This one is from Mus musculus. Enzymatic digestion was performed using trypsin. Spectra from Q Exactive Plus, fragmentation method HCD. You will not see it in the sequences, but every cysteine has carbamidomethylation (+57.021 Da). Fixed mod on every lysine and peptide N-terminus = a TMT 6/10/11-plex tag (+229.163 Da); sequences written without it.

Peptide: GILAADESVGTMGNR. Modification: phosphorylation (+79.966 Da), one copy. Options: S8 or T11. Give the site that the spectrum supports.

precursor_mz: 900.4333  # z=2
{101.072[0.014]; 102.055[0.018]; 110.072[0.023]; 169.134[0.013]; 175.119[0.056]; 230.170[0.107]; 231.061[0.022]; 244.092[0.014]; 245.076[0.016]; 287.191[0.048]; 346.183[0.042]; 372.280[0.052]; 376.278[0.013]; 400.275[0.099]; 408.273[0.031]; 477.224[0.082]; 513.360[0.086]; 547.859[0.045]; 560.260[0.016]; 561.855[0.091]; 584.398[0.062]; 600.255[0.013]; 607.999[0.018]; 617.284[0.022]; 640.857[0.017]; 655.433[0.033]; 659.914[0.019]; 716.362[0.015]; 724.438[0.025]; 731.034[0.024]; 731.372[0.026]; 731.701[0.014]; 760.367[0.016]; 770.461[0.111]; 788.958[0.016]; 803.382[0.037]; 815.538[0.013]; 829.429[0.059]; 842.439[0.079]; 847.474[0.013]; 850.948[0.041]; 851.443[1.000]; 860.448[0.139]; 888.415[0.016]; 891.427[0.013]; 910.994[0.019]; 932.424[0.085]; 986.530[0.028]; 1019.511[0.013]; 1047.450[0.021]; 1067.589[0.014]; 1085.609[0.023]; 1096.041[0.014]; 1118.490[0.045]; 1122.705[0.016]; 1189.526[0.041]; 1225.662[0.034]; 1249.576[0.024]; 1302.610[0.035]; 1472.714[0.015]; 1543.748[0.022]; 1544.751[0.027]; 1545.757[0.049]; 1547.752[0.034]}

The modification sits at T11, so the peptide is GILAADESVGT[Phospho]MGNR. A fit to b8 at 986.530 and b9 at 1085.609 is obtained with T11 and not with S8.

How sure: 99%
Assigned peaks: 102.055 E immonium, 175.119 y1, 230.170 whole tag, 245.076 internal-DE, 287.191 b1, 346.183 y3, 372.280 a2, 400.275 b2, 477.224 y4, 513.360 b3, 560.260 y5-H3PO4, 584.398 b4, 617.284 y6-H3PO4, 655.433 b5, 770.461 b6, 803.382 y8-H3PO4, 851.443 p-H3PO4++, 891.427 p-H2O++, 932.424 y9-H3PO4, 986.530 b8, 1047.450 y10-H3PO4, 1067.589 b9-H2O, 1085.609 b9, 1118.490 y11-H3PO4, 1189.526 y12-H3PO4, 1225.662 b11-H3PO4, 1302.610 y13-H3PO4